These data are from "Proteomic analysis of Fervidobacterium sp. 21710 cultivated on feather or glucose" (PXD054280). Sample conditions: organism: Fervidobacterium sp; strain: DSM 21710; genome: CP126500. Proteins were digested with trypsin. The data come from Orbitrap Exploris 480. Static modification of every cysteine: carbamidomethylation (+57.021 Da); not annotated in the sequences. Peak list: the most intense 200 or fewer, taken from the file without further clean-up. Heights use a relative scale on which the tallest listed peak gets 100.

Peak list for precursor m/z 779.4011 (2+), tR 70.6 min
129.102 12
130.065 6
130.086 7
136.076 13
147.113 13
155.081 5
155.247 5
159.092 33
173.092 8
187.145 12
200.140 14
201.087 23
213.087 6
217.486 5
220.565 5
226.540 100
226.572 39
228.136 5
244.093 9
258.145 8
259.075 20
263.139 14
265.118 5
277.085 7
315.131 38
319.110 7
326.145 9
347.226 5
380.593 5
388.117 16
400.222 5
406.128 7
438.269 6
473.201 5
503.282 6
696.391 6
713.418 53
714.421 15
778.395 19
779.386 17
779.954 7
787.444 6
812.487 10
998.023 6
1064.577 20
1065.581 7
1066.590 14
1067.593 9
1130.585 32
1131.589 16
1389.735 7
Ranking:
  AENIGNM[Oxidation]VPLNIEK, secure
Molecular formula: C66H112N18O23S; Theoretical neutral mass: 1556.7868 Da; Share of listed intensity explained: 39%; Cleavages seen: 7 of 13
Peak assignments: y1 +K (147.113), y4 +NIE (503.282), y6 +PL (713.418), y7 +V (812.487), y10 +GNM[Oxidation] (1130.585), b2 +AE (201.087), b3 +N (315.131), y1-H2O (129.102), y1-NH3 (130.086), y2-H2O (258.145), y6-NH3 (696.391), y10-CH4SO (1066.590), a2 (173.092), GNM[Oxidation] internal (319.110), PLNI internal (438.269), y6 M+1 (714.421), y10-CH4SO M+1 (1067.593), y10 M+1 (1131.589)